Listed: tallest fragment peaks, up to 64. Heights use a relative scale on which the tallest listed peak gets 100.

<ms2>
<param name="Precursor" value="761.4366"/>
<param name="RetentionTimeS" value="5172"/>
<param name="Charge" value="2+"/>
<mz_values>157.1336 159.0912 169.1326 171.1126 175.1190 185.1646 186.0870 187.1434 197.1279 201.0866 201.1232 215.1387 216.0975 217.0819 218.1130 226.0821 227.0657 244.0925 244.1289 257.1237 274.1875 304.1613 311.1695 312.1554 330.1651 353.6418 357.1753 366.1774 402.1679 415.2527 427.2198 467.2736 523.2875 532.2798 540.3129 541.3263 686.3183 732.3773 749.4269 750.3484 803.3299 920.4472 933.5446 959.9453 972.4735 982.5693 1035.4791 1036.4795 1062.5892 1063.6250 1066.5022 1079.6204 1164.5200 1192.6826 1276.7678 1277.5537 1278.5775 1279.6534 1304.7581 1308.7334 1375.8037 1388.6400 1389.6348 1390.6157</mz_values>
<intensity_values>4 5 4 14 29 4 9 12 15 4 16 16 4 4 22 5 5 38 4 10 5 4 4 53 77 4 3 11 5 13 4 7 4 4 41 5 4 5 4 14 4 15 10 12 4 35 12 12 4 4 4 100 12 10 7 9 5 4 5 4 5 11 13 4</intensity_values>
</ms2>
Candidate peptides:
#1 LTDLPPTRPLSIAQ [90%]
Cleavages seen: 6 of 13 | Species: Ruegeria pomeroyi | Observed mass: 1520.859 Da | Order not fixed by the main ion series: L1-T2, P6-I12
Assigned peaks: 187.1434 is a2+, 197.1279 is b2-H2O+, 201.0866 is y2-NH3+, 201.1232 is int. LS, 215.1387 is b2+, 217.0819 is int. TD, 218.1130 is y2+, 312.1554 is b3-H2O+, 330.1651 is b3+, 427.2198 is int. TDLP, 982.5693 is y9+, 1062.5892 is y10-NH3+, 1079.6204 is y10+, 1276.7678 is a12+, 1304.7581 is b12+, 1375.8037 is b13+

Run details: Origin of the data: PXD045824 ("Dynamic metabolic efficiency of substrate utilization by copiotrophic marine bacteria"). The study covers Alteromonas macleodii and Ruegeria pomeroyi DSS-3. Sample conditions: strain: DSS-3; material: cells; medium: acetate. The protein sample was treated with trypsin for digestion. Spectra were acquired on Orbitrap Fusion.